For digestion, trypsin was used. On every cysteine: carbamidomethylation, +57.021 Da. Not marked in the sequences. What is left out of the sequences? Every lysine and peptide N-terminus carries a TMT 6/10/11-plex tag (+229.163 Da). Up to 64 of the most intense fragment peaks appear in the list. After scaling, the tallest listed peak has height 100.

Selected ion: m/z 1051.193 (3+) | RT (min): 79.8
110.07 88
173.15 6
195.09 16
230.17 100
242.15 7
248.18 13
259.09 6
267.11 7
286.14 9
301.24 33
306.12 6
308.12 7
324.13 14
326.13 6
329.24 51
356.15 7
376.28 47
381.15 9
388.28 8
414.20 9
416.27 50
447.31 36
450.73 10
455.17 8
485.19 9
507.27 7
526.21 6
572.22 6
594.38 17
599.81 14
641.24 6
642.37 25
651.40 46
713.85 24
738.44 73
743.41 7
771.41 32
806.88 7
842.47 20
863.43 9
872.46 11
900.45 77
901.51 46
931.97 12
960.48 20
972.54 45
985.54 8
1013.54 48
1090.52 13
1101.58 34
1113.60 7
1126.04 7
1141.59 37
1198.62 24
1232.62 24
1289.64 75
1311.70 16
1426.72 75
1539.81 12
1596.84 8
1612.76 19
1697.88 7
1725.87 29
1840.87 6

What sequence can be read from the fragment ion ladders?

Precursor: m/z 1051.193; charge: 3+; neutral mass: 3150.557 Da.

y ladder as read from the C-terminus, with water plus a proton (19.018) as the base:
y1 376.28: +357.26 = K(+229.16)
y2 447.31: +71.03 = A
y3 594.38: +147.07 = F
y4 651.40: +57.02 = G
y5 738.44: +87.04 = S
y6 901.51: +163.07 = Y
y7 972.54: +71.03 = A
y8 1101.58: +129.04 = E
y9 1232.62: +131.04 = M
y10 1289.64: +57.02 = G
y(n) 1612.76: +323.12 = perhaps H + W (order unknown)
y(n) 1840.87: +228.11 = perhaps D + L/I, or E + V, or M + P (order unknown)
Difference between MH+ and the last y ion: 1310.69 = a gap of unknown composition

From a start of one proton (1.007), the b ions read from the N-terminal end:
b1 329.24: +328.23 = V with the terminal +229.16
b2 416.27: +87.03 = S
b4 642.37: +226.10 = perhaps E + P (order unknown)
b5 771.41: +129.04 = E
b6 900.45: +129.04 = E
b7 1013.54: +113.09 = L/I
b8 1141.59: +128.05 = Q
b9 1198.62: +57.03 = G
b10 1311.70: +113.08 = L/I
b11 1426.72: +115.02 = D
b12 1539.81: +113.09 = L/I
b13 1596.84: +57.03 = G
b14 1725.87: +129.03 = E

The complement of y 1289.64 lies 137.06 from b 1725.87: H

These singly charged ions give only part of the sequence: VS{226.10}EELQGLDLGEHGMEAYSGFAK. L = Leu or Ile.

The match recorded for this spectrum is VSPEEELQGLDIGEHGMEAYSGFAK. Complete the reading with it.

PE weighs 226.095, for the gap of 226.10.
Peptide mass: 3150.559 Da (calculated).

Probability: 99%
Fragment assignments:
m/z 110.07: imm(H)
m/z 195.09: int. HG
m/z 230.17: cleaved tag
m/z 242.15: int. LQ
m/z 259.09: int. EE
m/z 267.11: int. EH
m/z 286.14: int. GLD
m/z 301.24: a1
m/z 306.12: int. GEH-H2O
m/z 324.13: int. GEH
m/z 326.13: int. HGM
m/z 329.24: b1
m/z 356.15: int. PEE
m/z 376.28: y1
m/z 381.15: int. GEHG
m/z 388.28: a2
m/z 414.20: int. QGLD
m/z 416.27: b2
m/z 447.31: y2
m/z 455.17: int. EHGM
m/z 485.19: int. PEEE
m/z 594.38: y3
m/z 642.37: b4
m/z 651.40: y4
m/z 713.85: y11²⁺
m/z 738.44: y5
m/z 743.41: a5
m/z 771.41: b5
m/z 806.88: y13²⁺
m/z 863.43: y14²⁺
m/z 872.46: a6
m/z 900.45: b6
m/z 901.51: y6
m/z 931.97: b15²⁺
m/z 960.48: b16²⁺
m/z 972.54: y7
m/z 985.54: a7
m/z 1013.54: b7
m/z 1090.52: b18²⁺
m/z 1101.58: y8
m/z 1113.60: a8
m/z 1126.04: b19²⁺
m/z 1141.59: b8
m/z 1198.62: b9
m/z 1232.62: y9
m/z 1289.64: y10
m/z 1311.70: b10
m/z 1426.72: b11
m/z 1539.81: b12
m/z 1596.84: b13
m/z 1612.76: y13
m/z 1697.88: a14
m/z 1725.87: b14
m/z 1840.87: y15